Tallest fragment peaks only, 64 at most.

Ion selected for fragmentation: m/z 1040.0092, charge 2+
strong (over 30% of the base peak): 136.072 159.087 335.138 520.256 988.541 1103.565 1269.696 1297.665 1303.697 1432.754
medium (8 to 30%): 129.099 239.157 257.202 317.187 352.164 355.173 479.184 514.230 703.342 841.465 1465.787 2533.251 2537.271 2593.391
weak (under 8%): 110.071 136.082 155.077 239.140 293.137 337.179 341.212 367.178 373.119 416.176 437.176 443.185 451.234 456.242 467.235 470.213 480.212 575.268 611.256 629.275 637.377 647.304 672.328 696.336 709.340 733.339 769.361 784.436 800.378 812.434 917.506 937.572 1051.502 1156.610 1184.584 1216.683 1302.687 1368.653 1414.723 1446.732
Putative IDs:
  FDPTWESLDARQLPAWF	very high, 99%
Modifications: none; Formula: C99H135N23O27; Mass error: +6.8 ppm; Bonds covered: 8 of 16; Protein match: Plasma alpha-L-fucosidase (FUCA2, Q9BTY2); Protein positions: 34-50; Organism: Homo sapiens; Precursor neutral mass: 2078.004 Da; Order not shown by the fragments: F1-W5, R11-L13, P14-A15, W16-F17
Assigned peaks:
- 988.541: y8
- 1303.697: y11
- 1432.754: y12
- 520.256: y4
- 1103.565: y9
- 352.164: y2
- 355.173: internal PAW
- 514.230: internal PTWE
- 629.275: b5-18
- 1414.723: y12-18
- 443.185: b4-18
- 1216.683: y10
- 917.506: y7
- 647.304: b5

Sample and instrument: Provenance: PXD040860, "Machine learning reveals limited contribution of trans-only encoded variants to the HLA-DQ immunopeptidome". The biological material was derived from Homo sapiens. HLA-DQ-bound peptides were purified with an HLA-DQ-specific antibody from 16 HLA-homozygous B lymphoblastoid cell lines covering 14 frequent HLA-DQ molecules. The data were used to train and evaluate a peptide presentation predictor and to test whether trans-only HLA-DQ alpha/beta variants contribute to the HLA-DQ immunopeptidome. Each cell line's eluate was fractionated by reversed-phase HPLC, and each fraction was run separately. Conditions of this sample: run type: fraction series; strain: IHW09093; material: HLA-homozygous B lymphoblastoid cells; medium: RPMI with 15% fetal bovine serum and sodium pyruvate; extract: HLA-DQ-bound peptides (SPVL3 antibody affinity eluate); fraction: RP-HPLC fraction 28. Digestion enzyme: none used. Source instrument: TripleTOF 5600.